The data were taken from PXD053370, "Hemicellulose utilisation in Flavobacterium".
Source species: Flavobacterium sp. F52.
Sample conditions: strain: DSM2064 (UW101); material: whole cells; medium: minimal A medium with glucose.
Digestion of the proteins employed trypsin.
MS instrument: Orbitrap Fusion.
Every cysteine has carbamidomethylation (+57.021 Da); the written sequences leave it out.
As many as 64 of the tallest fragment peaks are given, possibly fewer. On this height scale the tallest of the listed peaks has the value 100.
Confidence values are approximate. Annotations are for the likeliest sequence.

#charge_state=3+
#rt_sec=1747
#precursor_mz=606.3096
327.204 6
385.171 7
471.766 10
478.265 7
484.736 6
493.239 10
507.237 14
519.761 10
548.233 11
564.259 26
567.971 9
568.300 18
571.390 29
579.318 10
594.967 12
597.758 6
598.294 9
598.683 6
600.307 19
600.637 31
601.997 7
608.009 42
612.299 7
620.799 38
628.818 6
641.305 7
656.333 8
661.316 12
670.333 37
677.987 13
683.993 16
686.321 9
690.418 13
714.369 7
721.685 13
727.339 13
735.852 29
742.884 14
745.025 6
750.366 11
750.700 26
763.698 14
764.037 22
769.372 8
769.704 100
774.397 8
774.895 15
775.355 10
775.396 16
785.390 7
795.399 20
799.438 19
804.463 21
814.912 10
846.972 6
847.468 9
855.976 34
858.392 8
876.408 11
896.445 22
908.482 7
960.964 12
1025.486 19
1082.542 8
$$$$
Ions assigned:
* 478.265 = y4
* 690.418 = y6 +LV
* 804.463 = y7 +N
* 774.397 = y13 2+
* 385.171 = b3 +(+26)-DKD
* 548.233 = b4 +Y
* 661.316 = b5 +I
* 775.355 = b6 +N
* 876.408 = b7 +T
* 507.237 = b8 2+ +H
* 564.259 = b9 2+ +N
* 620.799 = b10 2+ +L
* 670.333 = b11 2+ +V
* 735.852 = b12 2+ +M
* 785.390 = b13 2+ +V
* 858.392 = b7-H2O
* 727.339 = b12-NH3 2+
* 600.307 = precursor-H2O 3+
* 600.637 = precursor-NH3 3+
ID: (+26)-DKDYINTHNLVMVTK, fairly high
Modified residues: an acetaldehyde adduct on the N-terminus; Backbone bonds with an ion: 12 of 14; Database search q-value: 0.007